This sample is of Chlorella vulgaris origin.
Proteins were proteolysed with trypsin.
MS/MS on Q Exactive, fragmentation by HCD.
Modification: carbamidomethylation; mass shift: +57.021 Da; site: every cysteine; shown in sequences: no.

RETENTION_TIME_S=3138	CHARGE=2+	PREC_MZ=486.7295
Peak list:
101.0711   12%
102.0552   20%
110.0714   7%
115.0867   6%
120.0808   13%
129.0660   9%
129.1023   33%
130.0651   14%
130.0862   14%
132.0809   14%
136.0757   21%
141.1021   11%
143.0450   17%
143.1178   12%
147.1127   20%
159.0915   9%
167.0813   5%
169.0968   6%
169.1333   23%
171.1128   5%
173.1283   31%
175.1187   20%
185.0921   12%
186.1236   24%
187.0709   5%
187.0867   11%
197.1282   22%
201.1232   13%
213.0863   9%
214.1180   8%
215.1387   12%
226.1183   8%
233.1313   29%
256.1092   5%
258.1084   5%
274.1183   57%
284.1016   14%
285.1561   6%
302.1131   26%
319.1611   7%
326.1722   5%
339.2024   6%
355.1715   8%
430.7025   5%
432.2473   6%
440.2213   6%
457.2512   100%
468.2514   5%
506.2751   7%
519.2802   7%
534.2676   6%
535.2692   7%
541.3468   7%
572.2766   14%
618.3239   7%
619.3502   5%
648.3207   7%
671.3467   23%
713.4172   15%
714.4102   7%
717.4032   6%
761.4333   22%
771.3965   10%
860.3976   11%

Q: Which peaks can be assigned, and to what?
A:
101.0711	Imm-Q
159.0915	Imm-W
175.1187	y1+
274.1183	a2+
284.1016	b2-H2O+
302.1131	b2+
440.2213	y4-NH3+
457.2512	y4+
572.2766	y5+
671.3467	y6+

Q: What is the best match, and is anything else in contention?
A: {"DWVDPQGR": 0.95}

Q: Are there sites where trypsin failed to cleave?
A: Count: 0.